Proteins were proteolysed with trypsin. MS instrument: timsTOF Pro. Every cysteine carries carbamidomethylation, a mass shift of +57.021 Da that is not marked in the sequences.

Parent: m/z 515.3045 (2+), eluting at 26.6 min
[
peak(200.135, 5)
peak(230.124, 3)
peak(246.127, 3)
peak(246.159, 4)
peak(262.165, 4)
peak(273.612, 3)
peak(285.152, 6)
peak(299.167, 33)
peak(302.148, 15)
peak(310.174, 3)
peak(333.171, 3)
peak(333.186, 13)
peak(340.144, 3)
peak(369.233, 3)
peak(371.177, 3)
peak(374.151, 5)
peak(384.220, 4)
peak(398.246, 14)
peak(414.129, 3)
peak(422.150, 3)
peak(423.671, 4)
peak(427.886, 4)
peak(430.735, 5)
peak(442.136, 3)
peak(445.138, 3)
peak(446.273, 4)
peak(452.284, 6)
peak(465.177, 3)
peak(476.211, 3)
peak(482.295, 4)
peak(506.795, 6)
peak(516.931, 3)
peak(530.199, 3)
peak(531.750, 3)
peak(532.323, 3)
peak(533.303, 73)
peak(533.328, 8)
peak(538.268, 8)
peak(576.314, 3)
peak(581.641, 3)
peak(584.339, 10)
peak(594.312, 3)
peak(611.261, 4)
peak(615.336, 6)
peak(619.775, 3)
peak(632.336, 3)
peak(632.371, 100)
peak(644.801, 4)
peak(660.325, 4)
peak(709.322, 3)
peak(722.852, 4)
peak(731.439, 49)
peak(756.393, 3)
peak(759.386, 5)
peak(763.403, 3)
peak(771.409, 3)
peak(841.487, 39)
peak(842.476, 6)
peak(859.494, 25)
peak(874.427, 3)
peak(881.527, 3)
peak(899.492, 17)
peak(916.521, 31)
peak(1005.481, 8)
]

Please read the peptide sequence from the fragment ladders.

Precursor record: m/z 515.3045 | charge 2+ | neutral mass 1028.594 Da.

Stepping through the y ions from the C-terminus, beginning from water plus a proton (19.018):
y? 333.186: +314.168 = perhaps K + W (order unknown)
y? 446.273: +113.087 = L/I
y? 533.303: +87.030 = S
y? 632.371: +99.068 = V
y? 731.439: +99.068 = V
y? 859.494: +128.055 = Q
y? 916.521: +57.027 = G
Delta mass, final y ion to intact peptide (MH+): 113.08 = L/I

b-ion series, N-terminus onward, starting at 1.007 (a proton):
b? 299.167: +298.160 = a gap, not read here
b? 398.246: +99.079 = V
b? 584.339: +186.093 = perhaps W, or S + V (order unknown)

Putting the steps together: LGQVVSL(314.168 Da). This is not a full sequence. L = Leu or Ile.

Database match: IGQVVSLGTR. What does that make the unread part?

GTR accounts for the 314.168 gap (calc. 314.170).
Calculated mass 1028.598 Da; observed 1028.594 Da.

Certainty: near certain, 99%
Fragment assignments: 632.371 y6, 533.303 y5, 731.439 y7, 841.487 y8-H2O, 299.167 b3, 916.521 y9, 859.494 y8, 899.492 y9-NH3, 398.246 b4, 333.186 y3, 584.339 b6, 506.795 prec-NH3²⁺, 842.476 y8-NH3, 615.336 y6-NH3, 446.273 y4, 384.220 internal-GQVV